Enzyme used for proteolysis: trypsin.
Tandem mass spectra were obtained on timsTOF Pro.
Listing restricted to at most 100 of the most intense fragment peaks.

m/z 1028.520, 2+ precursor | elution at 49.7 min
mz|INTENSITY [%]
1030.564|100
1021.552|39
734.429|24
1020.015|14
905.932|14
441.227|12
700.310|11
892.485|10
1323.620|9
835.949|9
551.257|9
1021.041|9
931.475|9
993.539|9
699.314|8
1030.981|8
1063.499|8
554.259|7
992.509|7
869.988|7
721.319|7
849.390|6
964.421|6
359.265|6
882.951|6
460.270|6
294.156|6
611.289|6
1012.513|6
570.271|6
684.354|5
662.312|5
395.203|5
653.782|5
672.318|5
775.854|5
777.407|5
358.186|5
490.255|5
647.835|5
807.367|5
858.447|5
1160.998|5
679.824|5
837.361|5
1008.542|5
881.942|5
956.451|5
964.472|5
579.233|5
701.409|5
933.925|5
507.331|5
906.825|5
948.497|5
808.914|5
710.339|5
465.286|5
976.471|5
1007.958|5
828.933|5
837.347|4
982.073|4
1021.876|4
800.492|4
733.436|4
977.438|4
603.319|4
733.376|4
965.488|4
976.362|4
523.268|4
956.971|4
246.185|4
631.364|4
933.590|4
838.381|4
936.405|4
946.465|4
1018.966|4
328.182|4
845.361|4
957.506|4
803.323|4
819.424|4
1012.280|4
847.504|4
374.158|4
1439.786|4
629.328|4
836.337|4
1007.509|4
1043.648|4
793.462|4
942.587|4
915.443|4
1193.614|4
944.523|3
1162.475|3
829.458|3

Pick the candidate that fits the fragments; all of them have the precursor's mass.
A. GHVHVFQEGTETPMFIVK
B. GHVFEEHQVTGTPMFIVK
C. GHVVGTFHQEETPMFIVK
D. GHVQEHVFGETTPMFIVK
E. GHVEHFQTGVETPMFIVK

B fits best. Per candidate, the matched b and y ions number 11 for A, 18 for B, 11 for C, 12 for D and 11 for E.

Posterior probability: 99%
Interpreted peaks: y2 246.185 | b3 294.156 | y3 359.265 | b4 441.227 | b5 570.271 | b11++ 611.289 | b6 699.314 | b13++ 710.339 | y6 734.429 | b14++ 775.854 | b15++ 849.390 | y15++ 881.942 | y8 892.485 | b16++ 905.932 | y16++ 931.475 | b17-H2O++ 946.465 | b8 964.421 | y9 993.539 | prec-NH3++ 1020.015 | b9 1063.499